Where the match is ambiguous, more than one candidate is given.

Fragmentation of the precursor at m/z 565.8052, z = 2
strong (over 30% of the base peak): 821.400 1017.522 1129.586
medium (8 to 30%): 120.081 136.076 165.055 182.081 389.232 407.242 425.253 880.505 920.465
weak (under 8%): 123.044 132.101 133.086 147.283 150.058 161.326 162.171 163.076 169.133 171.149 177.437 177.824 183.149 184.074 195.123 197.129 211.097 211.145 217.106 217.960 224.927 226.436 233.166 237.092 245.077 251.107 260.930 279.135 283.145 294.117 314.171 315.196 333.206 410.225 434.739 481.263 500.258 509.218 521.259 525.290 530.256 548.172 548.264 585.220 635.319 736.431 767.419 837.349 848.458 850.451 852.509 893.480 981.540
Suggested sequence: LPVWREVTM (confident)
Modified residues: none; Calculated monoisotopic mass: 1129.5954 Da; Mass error: +0.4 ppm; Bond coverage: 6 of 8; Observed mass: 1129.596 Da; Residues whose order the peaks leave open: R5-V7
Peak identities: 150.058 y1 | 183.149 a2 | 211.145 b2 | 251.107 y2 | 500.258 y8-H2O 2+ | 635.319 y5 | 767.419 internal-PVWREV | 821.400 y6 | 852.509 a7 | 880.505 b7 | 920.465 y7 | 981.540 b8 | 1017.522 y8

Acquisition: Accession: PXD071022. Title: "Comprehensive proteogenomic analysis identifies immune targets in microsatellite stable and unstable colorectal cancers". Species sampled: Homo sapiens. Conditions of this sample: material: primary tumor tissue (rectum); clinical group: rectum adenocarcinoma; extract: HLA class I peptides (W6/32 immunoprecipitation). Protease treatment was omitted before the peptides were measured. Instrument: Orbitrap Ascend.